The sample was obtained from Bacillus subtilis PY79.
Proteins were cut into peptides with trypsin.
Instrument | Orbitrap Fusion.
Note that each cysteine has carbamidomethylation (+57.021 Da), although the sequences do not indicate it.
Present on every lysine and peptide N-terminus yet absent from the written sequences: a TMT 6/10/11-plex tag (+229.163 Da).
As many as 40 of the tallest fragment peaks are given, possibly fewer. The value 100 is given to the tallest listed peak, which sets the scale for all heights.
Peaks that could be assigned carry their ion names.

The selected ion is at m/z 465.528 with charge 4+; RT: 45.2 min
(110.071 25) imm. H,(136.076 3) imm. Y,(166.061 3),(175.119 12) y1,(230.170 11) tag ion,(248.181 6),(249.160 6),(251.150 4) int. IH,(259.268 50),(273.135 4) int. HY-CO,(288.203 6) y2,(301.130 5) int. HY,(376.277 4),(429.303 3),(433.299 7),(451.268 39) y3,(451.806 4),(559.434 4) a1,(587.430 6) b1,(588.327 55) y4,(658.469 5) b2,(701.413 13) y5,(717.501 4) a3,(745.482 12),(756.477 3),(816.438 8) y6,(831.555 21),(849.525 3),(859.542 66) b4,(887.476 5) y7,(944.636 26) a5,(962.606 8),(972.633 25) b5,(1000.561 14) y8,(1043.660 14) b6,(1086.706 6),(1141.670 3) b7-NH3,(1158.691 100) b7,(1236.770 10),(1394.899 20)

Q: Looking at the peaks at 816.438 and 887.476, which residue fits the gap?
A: The interval measures 71.038 and matches alanine (A), residue mass 71.037.

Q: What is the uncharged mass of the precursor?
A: 1858.083 Da [(m/z − 1.00728) × 4].

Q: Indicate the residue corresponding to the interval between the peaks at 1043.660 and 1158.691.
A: The spacing comes out at 115.031. That corresponds to aspartate (D), residue mass 115.027.

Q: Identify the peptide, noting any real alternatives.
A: KASNLADIHYIR [confident, 99%]

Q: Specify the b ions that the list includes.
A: b1, b2, b4, b5, b6 and b7.

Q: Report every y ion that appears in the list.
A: y1, y2, y3, y4, y5, y6, y7 and y8.